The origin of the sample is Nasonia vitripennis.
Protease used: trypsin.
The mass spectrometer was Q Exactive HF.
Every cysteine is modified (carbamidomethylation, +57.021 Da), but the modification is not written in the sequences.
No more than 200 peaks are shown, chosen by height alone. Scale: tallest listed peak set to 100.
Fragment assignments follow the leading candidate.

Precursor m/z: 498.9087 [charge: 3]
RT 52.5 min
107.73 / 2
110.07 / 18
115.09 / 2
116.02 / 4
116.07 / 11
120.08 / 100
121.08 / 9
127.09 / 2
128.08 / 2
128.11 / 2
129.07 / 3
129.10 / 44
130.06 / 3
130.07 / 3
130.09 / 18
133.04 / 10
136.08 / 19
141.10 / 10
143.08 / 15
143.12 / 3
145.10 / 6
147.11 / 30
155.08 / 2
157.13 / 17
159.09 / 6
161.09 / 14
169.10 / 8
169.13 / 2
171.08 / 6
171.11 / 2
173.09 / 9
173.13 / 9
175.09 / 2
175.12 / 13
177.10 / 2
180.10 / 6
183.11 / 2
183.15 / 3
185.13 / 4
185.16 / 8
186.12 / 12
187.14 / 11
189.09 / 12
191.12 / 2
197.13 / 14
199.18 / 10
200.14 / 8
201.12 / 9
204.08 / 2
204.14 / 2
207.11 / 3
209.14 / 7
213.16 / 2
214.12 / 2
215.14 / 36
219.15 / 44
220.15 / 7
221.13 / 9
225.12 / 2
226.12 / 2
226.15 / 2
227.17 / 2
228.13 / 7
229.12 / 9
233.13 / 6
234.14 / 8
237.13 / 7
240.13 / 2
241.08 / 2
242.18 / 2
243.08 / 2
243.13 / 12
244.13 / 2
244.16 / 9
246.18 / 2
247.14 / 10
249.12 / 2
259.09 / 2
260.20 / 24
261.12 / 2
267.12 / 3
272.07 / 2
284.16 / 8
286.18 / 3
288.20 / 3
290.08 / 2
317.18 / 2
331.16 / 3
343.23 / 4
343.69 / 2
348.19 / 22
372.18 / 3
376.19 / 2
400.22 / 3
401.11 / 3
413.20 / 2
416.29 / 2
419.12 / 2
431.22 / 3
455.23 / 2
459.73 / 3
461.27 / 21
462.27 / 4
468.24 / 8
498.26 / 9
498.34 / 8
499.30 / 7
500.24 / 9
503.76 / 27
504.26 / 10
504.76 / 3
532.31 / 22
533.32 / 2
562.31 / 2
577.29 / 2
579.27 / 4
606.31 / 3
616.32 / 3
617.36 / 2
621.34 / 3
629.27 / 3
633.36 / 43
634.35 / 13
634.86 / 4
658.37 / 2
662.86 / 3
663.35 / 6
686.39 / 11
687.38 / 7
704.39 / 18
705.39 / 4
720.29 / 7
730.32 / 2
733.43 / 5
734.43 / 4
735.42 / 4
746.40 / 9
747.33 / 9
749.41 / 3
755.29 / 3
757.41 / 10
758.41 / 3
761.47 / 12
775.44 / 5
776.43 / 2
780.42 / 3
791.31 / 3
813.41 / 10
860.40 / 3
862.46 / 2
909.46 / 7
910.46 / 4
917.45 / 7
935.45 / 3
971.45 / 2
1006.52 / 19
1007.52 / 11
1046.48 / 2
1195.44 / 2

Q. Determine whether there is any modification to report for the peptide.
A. No, none.

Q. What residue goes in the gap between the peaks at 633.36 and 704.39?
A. For a gap of 71.03, the match is alanine (A), with residue mass 71.04.

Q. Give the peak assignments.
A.
147.11,y1
234.14,y2
348.19,y3
461.27,y4
532.31,y5
633.36,y6
317.18,y6++
704.39,y7
775.44,y8
935.45,y9
468.24,y9++
189.09,b2
431.22,b4
720.29,b6
791.31,b7
129.10,y1-H2O
130.09,y1-NH3
331.16,y3-NH3
616.32,y6-NH3
686.39,y7-H2O
687.38,y7-NH3
343.69,y7-H2O++
757.41,y8-H2O
917.45,y9-H2O
459.73,y9-NH3++
1046.48,y10-H2O
171.08,b2-H2O
284.16,b3-H2O
413.20,b4-H2O
161.09,a2
286.18,int. TAL
372.18,int. LEE
400.22,int. TALN
401.11,int. EEC-H2O
419.12,int. EEC
133.04,immonium C(cam)
462.27,y4 isotope
533.32,y5 isotope
705.39,y7 isotope
758.41,y8-H2O isotope

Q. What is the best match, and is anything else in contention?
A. STLEECAATALNSK (99%)